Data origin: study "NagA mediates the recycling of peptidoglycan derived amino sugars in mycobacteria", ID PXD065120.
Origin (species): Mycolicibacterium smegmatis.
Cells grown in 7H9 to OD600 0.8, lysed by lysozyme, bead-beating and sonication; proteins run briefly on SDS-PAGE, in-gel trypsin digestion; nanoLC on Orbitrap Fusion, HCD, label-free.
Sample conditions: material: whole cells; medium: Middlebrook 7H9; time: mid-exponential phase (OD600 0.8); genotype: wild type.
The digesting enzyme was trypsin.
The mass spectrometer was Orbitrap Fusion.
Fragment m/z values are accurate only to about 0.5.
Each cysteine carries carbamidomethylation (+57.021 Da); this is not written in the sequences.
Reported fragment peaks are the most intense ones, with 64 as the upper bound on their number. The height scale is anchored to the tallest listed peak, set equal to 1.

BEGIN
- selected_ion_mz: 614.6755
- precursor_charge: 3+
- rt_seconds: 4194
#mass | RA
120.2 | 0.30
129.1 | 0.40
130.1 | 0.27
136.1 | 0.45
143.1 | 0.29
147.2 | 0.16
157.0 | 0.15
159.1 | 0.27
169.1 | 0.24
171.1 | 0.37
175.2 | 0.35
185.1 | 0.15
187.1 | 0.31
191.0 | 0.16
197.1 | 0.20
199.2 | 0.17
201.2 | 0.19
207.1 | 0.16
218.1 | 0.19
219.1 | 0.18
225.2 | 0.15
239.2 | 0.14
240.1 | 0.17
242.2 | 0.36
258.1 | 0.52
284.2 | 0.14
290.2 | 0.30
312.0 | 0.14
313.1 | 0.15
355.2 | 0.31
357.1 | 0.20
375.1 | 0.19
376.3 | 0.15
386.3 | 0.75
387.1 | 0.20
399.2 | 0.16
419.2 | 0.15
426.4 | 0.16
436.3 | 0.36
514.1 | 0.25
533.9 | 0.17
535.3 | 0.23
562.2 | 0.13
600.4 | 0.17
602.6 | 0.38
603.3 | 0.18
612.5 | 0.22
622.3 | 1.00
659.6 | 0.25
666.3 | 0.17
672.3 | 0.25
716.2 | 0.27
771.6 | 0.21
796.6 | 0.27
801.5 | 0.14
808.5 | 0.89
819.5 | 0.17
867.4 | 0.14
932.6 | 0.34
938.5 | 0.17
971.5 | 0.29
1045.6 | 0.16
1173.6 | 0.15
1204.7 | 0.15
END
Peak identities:
m/z 147.2: y1+ +K
m/z 218.1: y2+ +A
m/z 386.3: y4+ +PA
m/z 1204.7: y11+
m/z 602.6: y11++
m/z 659.6: y12++ +L
m/z 716.2: y13++ +L
m/z 171.1: b2+ +VA
m/z 284.2: b3+ +I
m/z 129.1: y1-H2O+
m/z 201.2: y2-NH3+
m/z 143.1: a2+
m/z 120.2: imm(F)
m/z 387.1: y4+ 13C
Possible sequences:
* VAIQLLFESSRPDPAAK, 0.99
PTMs: none
Elemental formula: C83H136N22O25
Calculated monoisotopic mass: 1841.0047 Da
Intensity explained: 25%
Cleavages seen: 8 of 16
From protein: Transcriptional regulator, TetR family (MSMEI_4723, I7G658)
Neutral mass: 1841.005 Da
Order taken from the database: V1-A2, F7-D13, P14-A15